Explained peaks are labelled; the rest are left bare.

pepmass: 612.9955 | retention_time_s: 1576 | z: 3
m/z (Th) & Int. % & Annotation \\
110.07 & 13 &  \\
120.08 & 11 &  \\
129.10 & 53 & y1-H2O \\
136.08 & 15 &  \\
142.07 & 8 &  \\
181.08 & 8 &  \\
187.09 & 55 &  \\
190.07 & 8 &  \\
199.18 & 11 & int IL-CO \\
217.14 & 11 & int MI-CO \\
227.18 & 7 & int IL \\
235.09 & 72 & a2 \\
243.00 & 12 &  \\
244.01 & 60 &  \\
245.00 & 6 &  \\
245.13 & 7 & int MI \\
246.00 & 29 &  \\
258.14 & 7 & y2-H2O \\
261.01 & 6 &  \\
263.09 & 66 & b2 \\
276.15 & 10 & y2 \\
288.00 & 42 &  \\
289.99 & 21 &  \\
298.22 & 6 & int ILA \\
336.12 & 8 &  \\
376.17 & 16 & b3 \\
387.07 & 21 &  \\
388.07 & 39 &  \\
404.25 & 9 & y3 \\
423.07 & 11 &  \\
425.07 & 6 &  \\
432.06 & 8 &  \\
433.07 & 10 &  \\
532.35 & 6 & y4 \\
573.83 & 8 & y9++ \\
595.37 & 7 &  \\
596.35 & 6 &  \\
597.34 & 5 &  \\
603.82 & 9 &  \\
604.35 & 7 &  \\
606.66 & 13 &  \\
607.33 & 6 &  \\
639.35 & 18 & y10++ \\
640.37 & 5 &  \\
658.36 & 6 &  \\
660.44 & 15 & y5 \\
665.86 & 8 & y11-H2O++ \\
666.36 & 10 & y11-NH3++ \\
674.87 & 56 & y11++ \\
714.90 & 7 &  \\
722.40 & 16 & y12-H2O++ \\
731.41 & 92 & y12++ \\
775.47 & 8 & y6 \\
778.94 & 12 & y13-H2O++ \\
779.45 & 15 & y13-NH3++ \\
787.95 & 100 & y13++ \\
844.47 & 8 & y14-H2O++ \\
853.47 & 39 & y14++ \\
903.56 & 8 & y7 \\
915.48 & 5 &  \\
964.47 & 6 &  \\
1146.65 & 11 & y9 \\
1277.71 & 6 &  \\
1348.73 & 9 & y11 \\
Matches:
1. MMILAMNEKDKKKEK (prob. 99%)
PTMs: none | Precursor mass error: -1.3 ppm | Matched intensity: 59% | Observed mass: 1835.965 Da

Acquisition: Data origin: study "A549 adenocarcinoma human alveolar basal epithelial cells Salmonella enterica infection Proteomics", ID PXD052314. Species listed for the study: Escherichia coli and Homo sapiens. These are peptides measured without any protease digest. Mass spectrometer Orbitrap Exploris 480, fragmentation HCD.